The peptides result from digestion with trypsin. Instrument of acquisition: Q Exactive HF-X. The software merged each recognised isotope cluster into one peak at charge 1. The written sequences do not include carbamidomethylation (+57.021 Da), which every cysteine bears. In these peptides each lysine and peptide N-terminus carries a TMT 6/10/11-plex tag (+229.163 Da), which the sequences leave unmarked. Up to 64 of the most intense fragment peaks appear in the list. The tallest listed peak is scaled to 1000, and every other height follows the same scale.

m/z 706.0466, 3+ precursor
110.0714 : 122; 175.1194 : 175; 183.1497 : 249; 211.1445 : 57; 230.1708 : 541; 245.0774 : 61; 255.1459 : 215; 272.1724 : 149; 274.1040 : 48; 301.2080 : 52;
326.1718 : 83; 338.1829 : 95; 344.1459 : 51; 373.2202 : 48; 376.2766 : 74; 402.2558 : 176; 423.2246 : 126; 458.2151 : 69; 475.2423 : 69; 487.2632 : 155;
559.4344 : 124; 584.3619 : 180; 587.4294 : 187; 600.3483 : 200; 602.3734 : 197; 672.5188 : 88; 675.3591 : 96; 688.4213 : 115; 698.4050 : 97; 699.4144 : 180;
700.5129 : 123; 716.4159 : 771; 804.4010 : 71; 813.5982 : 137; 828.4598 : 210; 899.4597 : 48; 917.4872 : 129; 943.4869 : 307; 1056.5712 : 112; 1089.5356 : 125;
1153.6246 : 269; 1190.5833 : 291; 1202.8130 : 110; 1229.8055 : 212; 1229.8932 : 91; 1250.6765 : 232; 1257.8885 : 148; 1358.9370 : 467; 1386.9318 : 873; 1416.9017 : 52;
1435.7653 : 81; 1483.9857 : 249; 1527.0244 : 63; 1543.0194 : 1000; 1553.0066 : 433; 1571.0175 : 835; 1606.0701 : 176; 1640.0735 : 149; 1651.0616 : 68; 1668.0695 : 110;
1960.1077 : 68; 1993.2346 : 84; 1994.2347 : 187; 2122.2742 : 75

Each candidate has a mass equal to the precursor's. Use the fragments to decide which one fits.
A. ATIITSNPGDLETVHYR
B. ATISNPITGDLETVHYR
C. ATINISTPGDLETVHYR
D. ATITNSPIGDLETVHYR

The answer is B. Number of matched b and y ions: 9 for A, 12 for B, 9 for C and 9 for D.

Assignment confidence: 99%
Fragment assignments: 110.0714 (immonium H), 175.1194 (y1), 230.1708 (cleaved tag), 274.1040 (internal TGD), 301.2080 (b1), 338.1829 (y2), 402.2558 (b2), 458.2151 (y3-NH3), 475.2423 (y3), 584.3619 (b4-H2O), 602.3734 (b4), 675.3591 (y5), 688.4213 (a5), 698.4050 (b5-H2O), 716.4159 (b5), 804.4010 (y6), 917.4872 (y7), 1089.5356 (y9), 1190.5833 (y10)